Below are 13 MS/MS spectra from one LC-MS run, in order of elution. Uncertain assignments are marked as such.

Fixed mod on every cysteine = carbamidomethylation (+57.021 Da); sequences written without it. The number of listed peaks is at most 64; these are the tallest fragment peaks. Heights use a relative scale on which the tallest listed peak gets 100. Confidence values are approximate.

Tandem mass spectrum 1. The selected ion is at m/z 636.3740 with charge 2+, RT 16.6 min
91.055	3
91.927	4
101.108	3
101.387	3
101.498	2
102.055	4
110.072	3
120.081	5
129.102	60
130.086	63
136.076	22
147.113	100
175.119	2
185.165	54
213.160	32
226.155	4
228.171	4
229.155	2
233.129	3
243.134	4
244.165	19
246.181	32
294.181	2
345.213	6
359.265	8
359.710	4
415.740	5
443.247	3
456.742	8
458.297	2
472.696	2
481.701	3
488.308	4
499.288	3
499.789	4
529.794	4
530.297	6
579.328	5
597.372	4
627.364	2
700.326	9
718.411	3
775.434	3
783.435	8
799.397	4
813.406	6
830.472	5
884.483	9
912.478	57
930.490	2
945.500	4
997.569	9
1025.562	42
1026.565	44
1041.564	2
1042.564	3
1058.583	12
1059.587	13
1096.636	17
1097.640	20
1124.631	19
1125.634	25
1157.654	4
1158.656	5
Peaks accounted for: 101.108 = immonium K, 102.055 = immonium E, 129.102 = y1-H2O, 130.086 = y1-NH3, 147.113 = y1, 185.165 = a2, 213.160 = b2, 228.171 = y2-H2O, 229.155 = y2-NH3, 243.134 = int EL, 246.181 = y2, 359.265 = y3, 415.740 = y7 2+, 456.742 = b8 2+, 488.308 = y4, 529.794 = y9 2+, 530.297 = y9 2+ 13C, 579.328 = y10 2+, 597.372 = b5, 627.364 = precursor-NH3 2+, 783.435 = b7, 830.472 = y7, 884.483 = a8, 912.478 = b8, 945.500 = y8, 997.569 = a9, 1025.562 = b9, 1026.565 = b9 13C, 1041.564 = y9-NH3, 1042.564 = y9-NH3 13C, 1058.583 = y9, 1059.587 = y9 13C, 1096.636 = a10, 1097.640 = a10 13C, 1124.631 = b10, 1125.634 = b10 13C, 1157.654 = y10, 1158.656 = y10 13C
Rank 1: IVIDRGEELVK selected as M+1
Estimated probability: 99%
Modified residues: none
Chemical formula: C56H99N15O18
Bond coverage: 9 of 10
Protein: Large ribosomal subunit protein uL16 (rpl10e, O27191)

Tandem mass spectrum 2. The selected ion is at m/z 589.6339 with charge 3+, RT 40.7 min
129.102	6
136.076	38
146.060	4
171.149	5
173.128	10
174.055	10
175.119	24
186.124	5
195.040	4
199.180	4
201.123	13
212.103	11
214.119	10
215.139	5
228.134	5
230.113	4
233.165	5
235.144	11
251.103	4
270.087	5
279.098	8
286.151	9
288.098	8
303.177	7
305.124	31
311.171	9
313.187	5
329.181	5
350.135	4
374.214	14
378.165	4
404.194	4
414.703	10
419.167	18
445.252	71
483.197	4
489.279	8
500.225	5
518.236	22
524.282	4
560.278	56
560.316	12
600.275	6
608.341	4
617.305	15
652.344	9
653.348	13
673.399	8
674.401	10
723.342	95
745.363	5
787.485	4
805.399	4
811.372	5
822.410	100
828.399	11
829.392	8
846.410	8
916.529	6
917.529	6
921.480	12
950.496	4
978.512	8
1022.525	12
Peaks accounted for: 136.076 = immonium Y, 173.128 = int TV-CO, 175.119 = y1, 186.124 = int NV-CO, 201.123 = int TV, 212.103 = int QT-H2O, 214.119 = int NV, 228.134 = int VQ, 230.113 = int QT, 251.103 = int YD-CO, 279.098 = int YD, 286.151 = y2-NH3, 288.098 = b2-NH3, 303.177 = y2, 305.124 = b2, 311.171 = int VQT-H2O, 313.187 = int NVV, 329.181 = int VQT, 350.135 = int YDA, 374.214 = y3, 378.165 = int VYD, 404.194 = int W(kyn)NV, 419.167 = b3, 445.252 = y4, 500.225 = b4-H2O, 518.236 = b4, 560.278 = y5, 600.275 = b5-NH3, 617.305 = b5, 723.342 = y6, 745.363 = b6, 822.410 = y7, 828.399 = b7-H2O, 846.410 = b7, 921.480 = y8, 1022.525 = y9
Rank 1: NW(kyn)NVVQTVVYDAAQR
Estimated probability: 90%
Modified residues: oxidation to kynurenine on W2
Chemical formula: C77H119N23O25
Precursor mass error: +2.9 ppm
Bond coverage: 13 of 14
Protein: Pyruvate:ferredoxin oxidoreductase and related 2-oxoacid:ferredoxin oxidoreductases, gamma subunit (porG, B5Y9E1)

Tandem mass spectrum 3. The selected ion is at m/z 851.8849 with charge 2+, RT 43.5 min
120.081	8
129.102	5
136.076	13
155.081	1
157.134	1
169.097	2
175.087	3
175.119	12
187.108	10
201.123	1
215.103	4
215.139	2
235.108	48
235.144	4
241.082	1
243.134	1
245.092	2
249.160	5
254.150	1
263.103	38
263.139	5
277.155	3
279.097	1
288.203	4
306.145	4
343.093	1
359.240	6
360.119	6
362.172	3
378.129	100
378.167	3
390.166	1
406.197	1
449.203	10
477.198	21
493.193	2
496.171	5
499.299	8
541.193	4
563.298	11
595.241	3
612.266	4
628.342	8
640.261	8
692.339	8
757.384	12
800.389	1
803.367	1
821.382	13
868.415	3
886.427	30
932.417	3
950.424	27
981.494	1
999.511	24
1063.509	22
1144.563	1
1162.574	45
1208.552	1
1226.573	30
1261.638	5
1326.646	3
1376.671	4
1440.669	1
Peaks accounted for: no ion series assigned
Rank 1: unknown

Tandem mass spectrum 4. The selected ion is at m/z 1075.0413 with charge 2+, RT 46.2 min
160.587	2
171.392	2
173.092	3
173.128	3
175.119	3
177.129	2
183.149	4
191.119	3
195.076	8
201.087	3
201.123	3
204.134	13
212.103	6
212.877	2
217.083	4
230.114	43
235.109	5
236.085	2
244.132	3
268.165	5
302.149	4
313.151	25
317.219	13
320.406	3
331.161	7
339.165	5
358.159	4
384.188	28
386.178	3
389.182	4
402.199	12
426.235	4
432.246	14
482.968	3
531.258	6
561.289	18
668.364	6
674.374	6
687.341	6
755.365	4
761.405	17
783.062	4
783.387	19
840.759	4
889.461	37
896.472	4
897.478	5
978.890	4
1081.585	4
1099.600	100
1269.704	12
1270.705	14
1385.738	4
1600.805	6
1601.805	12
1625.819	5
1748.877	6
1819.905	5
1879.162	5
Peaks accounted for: 173.092 = int TA, 173.128 = int SL-CO, 201.123 = int SL, 204.134 = y2, 212.103 = b2-H2O, 217.083 = int SE, 230.114 = b2, 235.109 = int FS, 268.165 = int GLP, 313.151 = b3-H2O, 317.219 = y3, 331.161 = b3, 358.159 = int LED, 384.188 = b4-H2O, 402.199 = b4, 426.235 = int PIGAS, 432.246 = y4, 531.258 = b5-H2O, 561.289 = y5, 674.374 = y6, 761.405 = y7, 889.461 = y9, 1081.585 = y11-H2O, 1099.600 = y11, 1269.704 = y13, 1270.705 = y13 13C, 1600.805 = y16
Rank 1: TQTAFSEN(deam)GLPIGASLEDLGK
Estimated probability: 90%
Modified residues: deamidation on N8
Chemical formula: C93H149N23O35
Precursor mass error: +4.4 ppm
Bond coverage: 13 of 20
Protein: NifU-like domain-containing protein (Cthe_1768, A3DGB0)

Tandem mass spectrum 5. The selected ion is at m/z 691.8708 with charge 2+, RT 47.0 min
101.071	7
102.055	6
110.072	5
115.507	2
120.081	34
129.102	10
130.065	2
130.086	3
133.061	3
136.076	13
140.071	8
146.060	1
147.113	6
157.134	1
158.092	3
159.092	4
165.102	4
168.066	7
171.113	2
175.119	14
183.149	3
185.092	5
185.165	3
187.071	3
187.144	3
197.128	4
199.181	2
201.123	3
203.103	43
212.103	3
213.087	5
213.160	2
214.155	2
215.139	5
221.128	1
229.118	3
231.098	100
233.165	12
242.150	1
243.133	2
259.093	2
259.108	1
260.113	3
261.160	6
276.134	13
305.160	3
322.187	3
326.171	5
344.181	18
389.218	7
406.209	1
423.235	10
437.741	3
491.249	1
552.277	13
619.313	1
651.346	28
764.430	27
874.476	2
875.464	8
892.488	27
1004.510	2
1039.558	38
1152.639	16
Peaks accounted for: no ion series assigned
Rank 1: unidentified

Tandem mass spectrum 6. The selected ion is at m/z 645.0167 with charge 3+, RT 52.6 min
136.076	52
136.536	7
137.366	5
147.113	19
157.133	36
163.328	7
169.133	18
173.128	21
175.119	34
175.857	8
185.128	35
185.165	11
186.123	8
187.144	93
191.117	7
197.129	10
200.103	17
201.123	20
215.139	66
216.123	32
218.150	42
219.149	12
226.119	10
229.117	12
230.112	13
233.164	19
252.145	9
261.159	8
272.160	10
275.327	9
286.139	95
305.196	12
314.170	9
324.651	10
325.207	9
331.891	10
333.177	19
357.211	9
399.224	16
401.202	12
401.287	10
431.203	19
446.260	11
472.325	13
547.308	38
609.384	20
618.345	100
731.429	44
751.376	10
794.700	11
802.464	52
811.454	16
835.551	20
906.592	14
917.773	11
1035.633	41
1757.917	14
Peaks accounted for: 147.113 = y1, 201.123 = y2-NH3, 218.150 = y2, 272.160 = int SLA, 286.139 = b3, 333.177 = y3, 357.211 = y7-H2O 2+, 399.224 = b4, 401.202 = int ATID, 446.260 = y4, 547.308 = y5, 618.345 = y6, 731.429 = y7, 802.464 = y8
Rank 1: GDIIFAQAN(deam)SLAIATIDAK
Estimated probability: 60%
Runners-up: GDIIFAQ(deam)ANSLAIATIDAK (confidence 15%); GDIIFAQANSLAIATIDAK selected as M+1 (confidence 10%)
The 1 Da shift has two readings: isotope or deamidation.
Protein: Transcription factor controlling fatty acid and phospholipid metabolism (fapR, F4LTK1)

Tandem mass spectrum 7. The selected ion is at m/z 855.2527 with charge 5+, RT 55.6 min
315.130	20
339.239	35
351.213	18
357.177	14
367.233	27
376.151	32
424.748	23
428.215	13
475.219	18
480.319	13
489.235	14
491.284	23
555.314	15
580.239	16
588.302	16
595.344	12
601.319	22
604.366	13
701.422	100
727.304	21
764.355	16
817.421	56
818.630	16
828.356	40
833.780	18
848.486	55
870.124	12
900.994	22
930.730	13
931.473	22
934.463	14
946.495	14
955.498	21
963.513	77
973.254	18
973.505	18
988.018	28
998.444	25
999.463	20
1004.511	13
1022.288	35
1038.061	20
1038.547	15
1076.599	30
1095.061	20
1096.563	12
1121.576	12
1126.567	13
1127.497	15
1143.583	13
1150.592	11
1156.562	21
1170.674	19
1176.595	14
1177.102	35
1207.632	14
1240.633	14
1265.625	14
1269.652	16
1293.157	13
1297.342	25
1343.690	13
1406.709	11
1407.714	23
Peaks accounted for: 351.213 = y6 2+, 357.177 = int QID, 367.233 = int PVGI, 424.748 = y7 2+, 480.319 = int PVGIL, 491.284 = y4, 555.314 = int PITDK, 595.344 = int PVGILD, 604.366 = y5, 701.422 = y6, 848.486 = y7, 900.994 = y16 2+, 946.495 = y8-NH3, 963.513 = y8, 1076.599 = y9, 1126.567 = y29 3+, 1207.632 = y21 2+
Rank 1: SVPVGILDITLYRDDLSM(ox)LSEHPIIN(deam)GTQIDFPITDKK selected as M+1
Estimated probability: 55%

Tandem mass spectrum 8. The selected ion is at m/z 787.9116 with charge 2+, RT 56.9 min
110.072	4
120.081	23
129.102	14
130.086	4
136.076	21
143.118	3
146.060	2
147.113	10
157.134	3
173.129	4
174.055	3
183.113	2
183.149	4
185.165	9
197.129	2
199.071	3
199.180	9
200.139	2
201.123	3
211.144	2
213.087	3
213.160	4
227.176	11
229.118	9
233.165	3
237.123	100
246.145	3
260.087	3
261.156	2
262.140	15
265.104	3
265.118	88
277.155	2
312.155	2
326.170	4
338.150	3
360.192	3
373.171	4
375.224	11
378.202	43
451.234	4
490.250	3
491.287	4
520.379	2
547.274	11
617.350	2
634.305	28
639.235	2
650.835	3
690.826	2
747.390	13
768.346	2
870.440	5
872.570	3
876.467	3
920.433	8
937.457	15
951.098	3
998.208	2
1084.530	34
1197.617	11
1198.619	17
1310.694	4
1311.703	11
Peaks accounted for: 120.081 = immonium F, 129.102 = y1-H2O, 130.086 = y1-NH3, 136.076 = immonium Y, 147.113 = y1, 173.129 = int LS-CO, 183.113 = int LS-H2O, 199.180 = int LL-CO, 201.123 = int LS, 227.176 = int LL, 229.118 = int DI, 237.123 = a2, 260.087 = int SGD, 262.140 = y2, 265.118 = b2, 277.155 = int YL, 338.150 = int FW(kyn), 360.192 = b3-H2O, 373.171 = int LSGD, 375.224 = y3, 378.202 = b3, 451.234 = int LFW(kyn), 490.250 = y4, 491.287 = b4, 547.274 = y5, 634.305 = y6, 747.390 = y7, 920.433 = y8-NH3, 937.457 = y8, 1084.530 = y9, 1197.617 = y10, 1310.694 = y11
Rank 1: TYLLFW(kyn)LSGDIDK
Estimated probability: 90%
Modified residues: oxidation to kynurenine on W6
Chemical formula: C75H111N15O22
Precursor mass error: +3.7 ppm
Bond coverage: 11 of 12
Protein: Aminoglycoside phosphotransferase (Cthe_0424, A3DCI3)

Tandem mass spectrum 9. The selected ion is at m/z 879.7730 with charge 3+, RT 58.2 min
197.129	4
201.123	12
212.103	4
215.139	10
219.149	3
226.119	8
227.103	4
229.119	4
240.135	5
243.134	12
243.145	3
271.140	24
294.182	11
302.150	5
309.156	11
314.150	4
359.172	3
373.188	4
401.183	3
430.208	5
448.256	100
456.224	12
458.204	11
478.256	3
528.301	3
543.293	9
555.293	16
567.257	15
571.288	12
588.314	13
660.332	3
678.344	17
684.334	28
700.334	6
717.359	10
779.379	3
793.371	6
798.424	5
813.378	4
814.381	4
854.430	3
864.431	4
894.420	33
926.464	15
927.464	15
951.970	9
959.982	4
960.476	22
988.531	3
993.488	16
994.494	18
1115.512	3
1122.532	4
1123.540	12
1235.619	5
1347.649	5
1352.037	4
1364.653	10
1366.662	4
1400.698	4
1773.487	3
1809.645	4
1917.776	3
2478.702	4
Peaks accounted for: 201.123 = int VT, 212.103 = int PN, 215.139 = int IE-CO, 227.103 = int EP, 229.119 = int VE, 243.134 = int IE, 243.145 = a3, 271.140 = b3, 294.182 = y2, 302.150 = int PGF, 309.156 = int PPN, 359.172 = int PNF, 401.183 = b4-NH3, 448.256 = y4, 456.224 = int PPNF, 458.204 = b5-NH3, 555.293 = int PPNFV, 571.288 = b6-NH3, 588.314 = b6, 660.332 = y6-H2O, 678.344 = y6, 684.334 = int PPNFVE, 700.334 = b7-NH3, 717.359 = b7, 793.371 = y7, 894.420 = y8, 959.982 = y17 2+, 960.476 = y17 2+ 13C, 993.488 = y9, 994.494 = y9 13C, 1122.532 = y10, 1123.540 = y10 13C, 1235.619 = y11, 1364.653 = y12, 1400.698 = b13
Rank 1: GNVFGIEPPNFVELEVTDTEPGFK selected as M+2
Estimated probability: 98%
Modified residues: none
Chemical formula: C121H179N27O39
Bond coverage: 12 of 23
Protein: Elongation factor P (efp, A3DDQ3)

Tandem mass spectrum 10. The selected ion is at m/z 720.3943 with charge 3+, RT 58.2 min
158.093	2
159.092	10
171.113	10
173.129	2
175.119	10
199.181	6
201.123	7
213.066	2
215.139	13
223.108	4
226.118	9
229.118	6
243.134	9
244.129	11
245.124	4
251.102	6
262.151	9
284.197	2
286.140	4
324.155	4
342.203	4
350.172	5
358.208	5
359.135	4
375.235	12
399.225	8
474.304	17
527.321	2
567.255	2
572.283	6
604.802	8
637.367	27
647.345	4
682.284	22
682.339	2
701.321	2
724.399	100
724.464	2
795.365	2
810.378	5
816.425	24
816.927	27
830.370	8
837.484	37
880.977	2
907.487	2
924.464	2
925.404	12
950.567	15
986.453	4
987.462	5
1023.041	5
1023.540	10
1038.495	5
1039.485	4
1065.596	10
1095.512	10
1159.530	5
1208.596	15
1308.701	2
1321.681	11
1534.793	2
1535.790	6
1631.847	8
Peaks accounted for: 158.093 = y1-NH3, 159.092 = immonium W, 171.113 = b2, 173.129 = int IS-CO, 175.119 = y1, 201.123 = int IS, 223.108 = int SY-CO, 229.118 = int ID, 244.129 = int DK, 245.124 = y2-NH3, 251.102 = int SY, 262.151 = y2, 284.197 = b3, 286.140 = int GID, 324.155 = int PPE, 342.203 = int DLI, 350.172 = int SYV, 358.208 = y3-NH3, 359.135 = int GWD, 375.235 = y3, 399.225 = b4, 474.304 = y4, 527.321 = b5, 567.255 = int PPEGW, 604.802 = b11 2+, 637.367 = y5, 682.284 = int PPEGWD, 724.399 = y6, 816.425 = y14 2+, 816.927 = y14 2+ 13C, 837.484 = y7, 907.487 = b9, 950.567 = y8, 1023.041 = y18 2+, 1023.540 = y18 2+ 13C, 1065.596 = y9, 1208.596 = b11, 1308.701 = y11, 1321.681 = b12, 1534.793 = y13, 1535.790 = y13 13C, 1631.847 = y14
Rank 1: IGIDKPPEGWDLISYVLSR selected as M+1
Estimated probability: 99%
Modified residues: none
Chemical formula: C100H156N24O29
Bond coverage: 17 of 18
Protein: Peptidyl-tRNA hydrolase (pth, A3DIQ1)

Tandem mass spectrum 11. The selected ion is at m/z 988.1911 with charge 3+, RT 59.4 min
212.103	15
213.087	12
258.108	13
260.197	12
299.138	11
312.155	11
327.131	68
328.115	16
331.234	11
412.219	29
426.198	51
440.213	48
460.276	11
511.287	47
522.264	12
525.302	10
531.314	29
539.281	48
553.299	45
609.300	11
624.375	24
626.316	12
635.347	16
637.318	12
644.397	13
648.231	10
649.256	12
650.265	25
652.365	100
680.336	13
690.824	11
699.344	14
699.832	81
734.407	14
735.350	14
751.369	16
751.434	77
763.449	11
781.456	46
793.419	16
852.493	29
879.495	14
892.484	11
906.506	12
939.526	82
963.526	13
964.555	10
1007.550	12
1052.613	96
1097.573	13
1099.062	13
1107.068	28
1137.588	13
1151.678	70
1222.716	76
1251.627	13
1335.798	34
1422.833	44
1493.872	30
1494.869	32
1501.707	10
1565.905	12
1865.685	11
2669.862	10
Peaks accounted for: 213.087 = int PD, 258.108 = int QE, 260.197 = y2, 312.155 = b3, 327.131 = int PDN, 331.234 = y3, 426.198 = b4, 440.213 = int PDNI, 460.276 = y4, 511.287 = a5, 531.314 = y5, 539.281 = b5, 553.299 = int PDNIL, 624.375 = a6, 644.397 = y6, 652.365 = b6, 734.407 = b7-NH3, 751.434 = b7, 763.449 = y7-H2O, 781.456 = y7, 852.493 = y8, 879.495 = b8, 939.526 = y9, 1007.550 = b9, 1052.613 = y10, 1151.678 = y11, 1222.716 = y12, 1251.627 = b11, 1335.798 = y13, 1422.833 = y14, 1493.872 = y15, 1494.869 = y15 13C
Rank 1: VPDNILVQQEN(deam)M(ox)AASLAVLSAHLAEAIK
Estimated probability: 80%
Runners-up: VPDNILVQQ(deam)ENM(ox)AASLAVLSAHLAEAIK (confidence 10%)
Protein: Redox-sensing transcriptional repressor Rex (rex, A3DCI1)

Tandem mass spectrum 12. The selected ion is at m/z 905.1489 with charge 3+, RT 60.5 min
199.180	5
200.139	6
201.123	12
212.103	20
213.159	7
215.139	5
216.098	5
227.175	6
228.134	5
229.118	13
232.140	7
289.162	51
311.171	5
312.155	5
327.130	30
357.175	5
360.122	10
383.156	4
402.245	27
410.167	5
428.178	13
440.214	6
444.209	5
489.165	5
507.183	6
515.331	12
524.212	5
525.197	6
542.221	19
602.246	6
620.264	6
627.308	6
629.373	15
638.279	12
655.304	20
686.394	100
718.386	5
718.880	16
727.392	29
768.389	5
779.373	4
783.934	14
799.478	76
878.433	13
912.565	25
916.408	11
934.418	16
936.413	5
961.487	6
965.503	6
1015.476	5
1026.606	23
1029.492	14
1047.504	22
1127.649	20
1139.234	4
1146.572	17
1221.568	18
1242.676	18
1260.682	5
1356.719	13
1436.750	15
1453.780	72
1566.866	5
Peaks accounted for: 199.180 = int LL-CO, 200.139 = int QV-CO, 201.123 = b2, 212.103 = int PN, 213.159 = int LV, 216.098 = int SQ, 227.175 = int LL, 228.134 = int QV, 229.118 = int VE, 232.140 = y2, 289.162 = y3, 311.171 = b3-H2O, 312.155 = b3-NH3, 327.130 = int PND, 357.175 = int QVE, 402.245 = y4, 428.178 = int PNDT, 440.214 = int LPND, 444.209 = int SQVE, 515.331 = y5, 542.221 = int PNDTN, 629.373 = y6, 655.304 = int PNDTNL, 686.394 = y7, 718.386 = y14-H2O 2+, 718.880 = y14-NH3 2+, 727.392 = y14 2+, 783.934 = y15 2+, 799.478 = y8, 912.565 = y9, 916.408 = b8-H2O, 934.418 = b8, 1026.606 = y10, 1029.492 = b9-H2O, 1047.504 = b9, 1127.649 = y11, 1146.572 = b10, 1242.676 = y12, 1356.719 = b12, 1436.750 = y14-NH3, 1453.780 = y14, 1566.866 = y15
Rank 1: LSQVEM(ox)TELVLPNDTNLLGNLLGGR selected as M+1
Estimated probability: 99%
Modified residues: oxidation on M6
Chemical formula: C116H198N32O40S
Bond coverage: 17 of 24
Protein: Thioesterase superfamily protein (Cthe_2687, A3DIV7)

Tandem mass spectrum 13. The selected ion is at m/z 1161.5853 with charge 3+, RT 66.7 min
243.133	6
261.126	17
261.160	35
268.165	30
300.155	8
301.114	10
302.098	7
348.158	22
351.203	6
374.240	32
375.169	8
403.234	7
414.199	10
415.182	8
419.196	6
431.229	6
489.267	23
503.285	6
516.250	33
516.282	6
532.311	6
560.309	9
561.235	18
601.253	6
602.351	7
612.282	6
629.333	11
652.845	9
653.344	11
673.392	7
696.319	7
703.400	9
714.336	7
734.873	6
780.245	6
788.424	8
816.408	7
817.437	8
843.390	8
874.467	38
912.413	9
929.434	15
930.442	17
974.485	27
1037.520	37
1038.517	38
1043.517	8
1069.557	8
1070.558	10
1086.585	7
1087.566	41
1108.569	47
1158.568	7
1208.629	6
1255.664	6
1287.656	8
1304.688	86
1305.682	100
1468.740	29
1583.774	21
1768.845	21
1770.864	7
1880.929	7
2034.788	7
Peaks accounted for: 243.133 = int LE, 261.126 = int IM(ox), 261.160 = b2, 268.165 = int PVA, 300.155 = int LEG, 301.114 = int NAD, 302.098 = int N(deam)GE, 348.158 = int SIM(ox), 374.240 = b3, 375.169 = int M(ox)IN, 414.199 = int INAD, 415.182 = int EGLN(deam), 419.196 = int ASIM(ox), 431.229 = int YPVA, 489.267 = y4, 503.285 = b4, 516.250 = int PASIM(ox), 532.311 = a5, 560.309 = b5, 602.351 = y5, 629.333 = int PASIM(ox)I, 652.845 = y12 2+, 653.344 = y12 2+ 13C, 673.392 = b6, 703.400 = y6, 788.424 = b7, 817.437 = y7, 874.467 = y8, 974.485 = b9, 1037.520 = y9, 1038.517 = y9 13C, 1069.557 = b10-H2O, 1070.558 = b10-NH3, 1087.566 = b10, 1108.569 = y10, 1255.664 = b12, 1287.656 = y12-NH3, 1304.688 = y12, 1305.682 = y12 13C, 1880.929 = y17
Rank 1: FLLEGLN(deam)GELPASIM(ox)INADYPVAYGNTLDNLK
Estimated probability: 95%
Modified residues: deamidation on N7 and oxidation on M15
Chemical formula: C157H244N36O51S
Precursor mass error: +0.4 ppm
Bond coverage: 18 of 31
Protein: Rubrerythrin (Cthe_0860, A3DDR5)

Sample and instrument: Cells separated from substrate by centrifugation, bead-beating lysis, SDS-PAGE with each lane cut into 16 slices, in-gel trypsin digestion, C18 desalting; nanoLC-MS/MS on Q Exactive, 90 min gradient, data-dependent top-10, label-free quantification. Experimental condition: organism: SEM1b microbial consortium (Ruminiclostridium thermocellum, Coprothermobacter proteolyticus, Methanothermobacter thermautotrophicus and others); material: cells from culture; medium: spruce cellulose medium; time: 13 h. Digestion protease: trypsin. Fragmentation by HCD; spectra measured on Q Exactive.